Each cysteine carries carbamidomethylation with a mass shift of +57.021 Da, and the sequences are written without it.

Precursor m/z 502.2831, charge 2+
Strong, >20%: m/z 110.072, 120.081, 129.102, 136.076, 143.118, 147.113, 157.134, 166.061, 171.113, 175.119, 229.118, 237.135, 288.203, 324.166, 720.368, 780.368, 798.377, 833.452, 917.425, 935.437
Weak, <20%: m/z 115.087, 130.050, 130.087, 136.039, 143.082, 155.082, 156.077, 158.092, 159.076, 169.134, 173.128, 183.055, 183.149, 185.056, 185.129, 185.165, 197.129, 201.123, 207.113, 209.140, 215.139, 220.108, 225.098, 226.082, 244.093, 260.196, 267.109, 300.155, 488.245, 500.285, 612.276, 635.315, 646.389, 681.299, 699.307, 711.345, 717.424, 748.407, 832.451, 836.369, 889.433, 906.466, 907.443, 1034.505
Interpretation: GIIGYPDLR (0.98)
Mods: none | Monoisotopic mass: 1002.5498 Da | Precursor error: +1.8 ppm | Bonds covered: 5 of 8 | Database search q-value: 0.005 | Neutral mass: 1002.552 Da | Residues the ladder does not order: G1-I2, G4-Y5, P6-D7
Matched peaks: 136.076 imm(Y), 143.118 a2, 158.092 y1-NH3, 171.113 b2, 175.119 y1, 288.203 y2, 500.285 y4, 720.368 y6, 833.452 y7

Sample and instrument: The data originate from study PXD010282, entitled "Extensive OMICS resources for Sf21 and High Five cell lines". The study covers Spodoptera frugiperda and Trichoplusia ni. Sample details: strain: Sf21; material: cells; extract: tryptic peptides, high pH reversed-phase prefractionated; method: MaxQuant Andromeda peak list, HCD FTMS. Digestion enzyme: trypsin. These are deconvoluted peaks, so an ion of higher charge, the precursor included, can appear at its 1+ m/z.